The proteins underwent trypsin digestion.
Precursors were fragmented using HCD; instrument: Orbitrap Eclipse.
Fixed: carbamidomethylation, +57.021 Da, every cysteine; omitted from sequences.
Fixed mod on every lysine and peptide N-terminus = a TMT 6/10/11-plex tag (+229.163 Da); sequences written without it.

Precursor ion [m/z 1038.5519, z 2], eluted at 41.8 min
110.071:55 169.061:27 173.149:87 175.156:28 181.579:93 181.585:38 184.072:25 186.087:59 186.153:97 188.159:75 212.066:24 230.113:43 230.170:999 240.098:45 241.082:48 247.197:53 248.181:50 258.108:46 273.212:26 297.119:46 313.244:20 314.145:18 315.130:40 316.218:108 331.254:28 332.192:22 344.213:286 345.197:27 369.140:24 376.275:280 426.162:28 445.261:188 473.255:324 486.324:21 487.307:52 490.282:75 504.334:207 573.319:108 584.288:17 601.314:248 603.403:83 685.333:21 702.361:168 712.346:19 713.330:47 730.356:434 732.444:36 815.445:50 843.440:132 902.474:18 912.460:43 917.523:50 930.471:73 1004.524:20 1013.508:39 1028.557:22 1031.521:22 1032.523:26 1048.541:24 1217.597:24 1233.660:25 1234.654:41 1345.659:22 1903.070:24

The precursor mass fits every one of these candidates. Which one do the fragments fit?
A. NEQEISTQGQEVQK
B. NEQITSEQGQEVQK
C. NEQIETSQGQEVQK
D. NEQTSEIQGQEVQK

The peptide is NEQEISTQGQEVQK (A).

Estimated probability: 0.99
Fragment ions: 186.09 -> internal-QG, 230.11 -> internal-TQ, 230.17 -> tag ion, 240.10 -> internal-EQ-H2O, 258.11 -> internal-EQ, 297.12 -> internal-GQE-H2O, 314.15 -> internal-QGQ, 315.13 -> internal-GQE, 316.22 -> a1, 344.21 -> b1, 376.28 -> y1, 445.26 -> a2, 473.26 -> b2, 486.32 -> y2-H2O, 487.31 -> y2-NH3, 504.33 -> y2, 573.32 -> a3, 584.29 -> b3-NH3, 601.31 -> b3, 603.40 -> y3, 702.36 -> a4, 712.35 -> b4-H2O, 713.33 -> b4-NH3, 730.36 -> b4, 732.44 -> y4, 815.45 -> a5, 843.44 -> b5, 902.47 -> a6, 912.46 -> b6-H2O, 917.52 -> y6, 930.47 -> b6, 1013.51 -> b7-H2O, 1028.56 -> y7-NH3, 1031.52 -> b7, 1032.52 -> b7 isotope, 1233.66 -> y9